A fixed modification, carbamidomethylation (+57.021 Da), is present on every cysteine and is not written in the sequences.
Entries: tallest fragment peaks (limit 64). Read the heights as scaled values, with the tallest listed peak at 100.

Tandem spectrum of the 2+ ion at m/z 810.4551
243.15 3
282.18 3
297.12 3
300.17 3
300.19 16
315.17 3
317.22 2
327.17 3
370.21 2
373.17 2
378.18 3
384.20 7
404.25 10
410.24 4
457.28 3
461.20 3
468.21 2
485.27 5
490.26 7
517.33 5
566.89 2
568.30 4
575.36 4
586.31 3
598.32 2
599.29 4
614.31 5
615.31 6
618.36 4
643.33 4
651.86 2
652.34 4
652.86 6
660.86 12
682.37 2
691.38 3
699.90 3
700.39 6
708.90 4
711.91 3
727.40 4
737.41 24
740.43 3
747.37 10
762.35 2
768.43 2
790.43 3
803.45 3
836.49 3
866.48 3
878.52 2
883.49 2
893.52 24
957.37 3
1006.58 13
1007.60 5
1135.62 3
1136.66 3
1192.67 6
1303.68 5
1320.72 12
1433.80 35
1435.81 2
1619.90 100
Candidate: SVIQGEIGVYGIKEK (prob. 0.99)
Modifications: none; Elemental formula: C73H122N18O23; Calculated monoisotopic mass: 1618.8930 Da; Bond coverage: 10 of 14; Organism: Flavobacterium johnsoniae
Peak labels: 404.25 (y3 +KEK); 517.33 (y4 +I); 737.41 (y6 +YG); 836.49 (y7 +V); 893.52 (y8 +G); 1006.58 (y9 +I); 1135.62 (y10 +E); 1192.67 (y11 +G); 1320.72 (y12 +Q); 660.86 (y12(2+)); 1433.80 (y13 +I); 300.19 (b3 +SVI); 485.27 (b5 +QG); 614.31 (b6 +E); 727.40 (b7 +I); 883.49 (b9 +GV); 1303.68 (y12-17); 651.86 (y12-18(2+)); 652.34 (y12-17(2+)); 708.90 (y13-17(2+)); 282.18 (b3-18); 410.24 (b4-18); 866.48 (b9-17); 457.28 (a5); 1619.90 (prec)

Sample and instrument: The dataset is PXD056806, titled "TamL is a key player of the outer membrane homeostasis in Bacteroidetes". In terms of species, the sample is from Flavobacterium johnsoniae. The digest was prepared with trypsin. The mass spectrometer used for acquisition was timsTOF Pro.